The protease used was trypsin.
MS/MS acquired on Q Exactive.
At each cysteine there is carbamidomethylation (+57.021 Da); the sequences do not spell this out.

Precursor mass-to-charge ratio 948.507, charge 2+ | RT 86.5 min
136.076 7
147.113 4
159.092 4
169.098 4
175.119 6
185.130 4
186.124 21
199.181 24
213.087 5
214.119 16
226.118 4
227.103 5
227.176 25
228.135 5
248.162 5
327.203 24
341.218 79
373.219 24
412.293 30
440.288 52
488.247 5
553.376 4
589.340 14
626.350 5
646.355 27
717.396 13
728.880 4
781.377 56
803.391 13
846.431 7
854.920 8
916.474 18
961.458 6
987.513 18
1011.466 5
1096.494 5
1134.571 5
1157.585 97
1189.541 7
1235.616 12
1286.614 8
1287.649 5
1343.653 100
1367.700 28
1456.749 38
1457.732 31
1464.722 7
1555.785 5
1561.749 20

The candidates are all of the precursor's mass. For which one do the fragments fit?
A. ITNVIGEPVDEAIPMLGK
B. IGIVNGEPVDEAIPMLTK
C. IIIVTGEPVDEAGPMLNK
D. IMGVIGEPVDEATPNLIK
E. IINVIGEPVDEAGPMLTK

E, that is, IINVIGEPVDEAGPMLTK.

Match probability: 0.99
Peak annotations:
m/z 1343.653: y13
m/z 1157.585: y11
m/z 341.218: b3
m/z 440.288: b4
m/z 1456.749: y14
m/z 412.293: a4
m/z 646.355: y6
m/z 227.176: b2
m/z 327.203: internal-INV
m/z 199.181: a2
m/z 186.124: internal-NV-CO
m/z 214.119: internal-NV
m/z 589.340: y5
m/z 717.396: y7
m/z 1286.614: y12
m/z 846.431: y8
m/z 961.458: y9
m/z 248.162: y2
m/z 1555.785: y15
m/z 228.135: internal-IN
m/z 227.103: internal-EP
m/z 728.880: y14(2+)
m/z 553.376: b5
m/z 147.113: y1
m/z 226.118: internal-AGP